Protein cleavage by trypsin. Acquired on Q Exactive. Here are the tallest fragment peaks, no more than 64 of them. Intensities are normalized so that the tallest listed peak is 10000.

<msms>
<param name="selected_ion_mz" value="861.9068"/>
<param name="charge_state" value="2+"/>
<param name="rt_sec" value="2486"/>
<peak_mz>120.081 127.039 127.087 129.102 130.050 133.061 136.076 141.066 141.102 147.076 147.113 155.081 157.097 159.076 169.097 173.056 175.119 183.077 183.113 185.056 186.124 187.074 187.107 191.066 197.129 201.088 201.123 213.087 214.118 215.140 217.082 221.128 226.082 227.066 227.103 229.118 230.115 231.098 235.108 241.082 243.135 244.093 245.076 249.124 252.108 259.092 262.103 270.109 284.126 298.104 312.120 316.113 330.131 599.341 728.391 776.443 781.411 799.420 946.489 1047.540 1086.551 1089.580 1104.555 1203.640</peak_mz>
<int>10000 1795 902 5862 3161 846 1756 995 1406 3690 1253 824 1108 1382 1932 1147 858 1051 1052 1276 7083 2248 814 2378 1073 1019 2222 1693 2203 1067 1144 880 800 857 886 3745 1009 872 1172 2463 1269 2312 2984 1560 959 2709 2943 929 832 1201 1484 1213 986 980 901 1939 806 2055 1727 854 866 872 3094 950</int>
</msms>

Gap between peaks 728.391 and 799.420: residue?
The spacing comes out at 71.029. That corresponds to alanine (A), residue mass 71.037.

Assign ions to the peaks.
y2: 191.066
y3: 262.103
b5: 599.341
b6: 728.391
b7: 799.420
b8: 946.489
b9: 1047.540
b10: 1104.555
b11: 1203.640
y2-H2O: 173.056
y3-H2O: 244.093
b7-H2O: 781.411
b10-H2O: 1086.551
DEA-H2O internal: 298.104
EEA-H2O internal: 312.120
DEA internal: 316.113
EEA internal: 330.131
Imm-F: 120.081

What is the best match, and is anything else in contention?
KLELDEAFTGVEEADG (secure, 99%)

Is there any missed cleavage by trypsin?
1 skipped, after K1.

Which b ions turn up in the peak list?
b5, b6, b7, b8, b9, b10 and b11.